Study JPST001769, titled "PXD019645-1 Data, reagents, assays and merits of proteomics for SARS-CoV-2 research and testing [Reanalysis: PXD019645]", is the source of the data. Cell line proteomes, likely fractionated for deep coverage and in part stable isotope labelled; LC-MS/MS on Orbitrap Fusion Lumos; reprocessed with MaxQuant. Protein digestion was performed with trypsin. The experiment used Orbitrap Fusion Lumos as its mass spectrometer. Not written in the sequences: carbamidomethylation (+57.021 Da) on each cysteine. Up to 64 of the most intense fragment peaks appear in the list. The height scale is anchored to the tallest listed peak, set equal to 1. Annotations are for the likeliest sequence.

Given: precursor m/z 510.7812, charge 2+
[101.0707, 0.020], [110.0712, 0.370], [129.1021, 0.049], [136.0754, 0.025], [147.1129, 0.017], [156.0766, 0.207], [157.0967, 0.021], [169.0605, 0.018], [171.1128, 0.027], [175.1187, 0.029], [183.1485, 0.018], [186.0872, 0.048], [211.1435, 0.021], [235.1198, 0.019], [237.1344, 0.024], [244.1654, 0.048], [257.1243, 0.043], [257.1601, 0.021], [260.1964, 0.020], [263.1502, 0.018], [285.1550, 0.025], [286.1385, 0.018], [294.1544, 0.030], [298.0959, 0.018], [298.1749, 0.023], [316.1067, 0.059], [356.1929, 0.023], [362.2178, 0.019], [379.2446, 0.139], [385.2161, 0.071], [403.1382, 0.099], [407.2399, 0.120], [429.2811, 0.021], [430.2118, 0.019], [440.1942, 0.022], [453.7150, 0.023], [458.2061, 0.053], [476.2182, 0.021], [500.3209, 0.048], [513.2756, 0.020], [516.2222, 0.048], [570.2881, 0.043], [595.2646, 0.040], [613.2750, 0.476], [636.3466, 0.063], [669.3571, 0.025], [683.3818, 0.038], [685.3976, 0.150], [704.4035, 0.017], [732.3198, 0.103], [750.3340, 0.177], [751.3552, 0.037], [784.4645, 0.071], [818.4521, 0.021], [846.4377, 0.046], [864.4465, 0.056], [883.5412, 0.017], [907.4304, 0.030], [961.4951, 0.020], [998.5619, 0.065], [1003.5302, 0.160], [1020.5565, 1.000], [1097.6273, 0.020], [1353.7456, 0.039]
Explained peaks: 175.12 -> y1, 636.35 -> y5, 864.45 -> y7, 385.22 -> b3, 513.28 -> b4, 683.38 -> b6, 846.44 -> b7, 818.45 -> a7, 1020.56 -> prec, 101.07 -> imm Q, 136.08 -> imm Y
Putative peptide: RLDQLGYR (probable)
Mods: none
Calculated mass: 1019.5512 Da
Precursor error: -3.3 ppm
Intensity explained: 30%
Bond coverage: 5 of 7
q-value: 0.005
Neutral mass: 1019.548 Da
Order taken from the database: L2-D3, L5-G6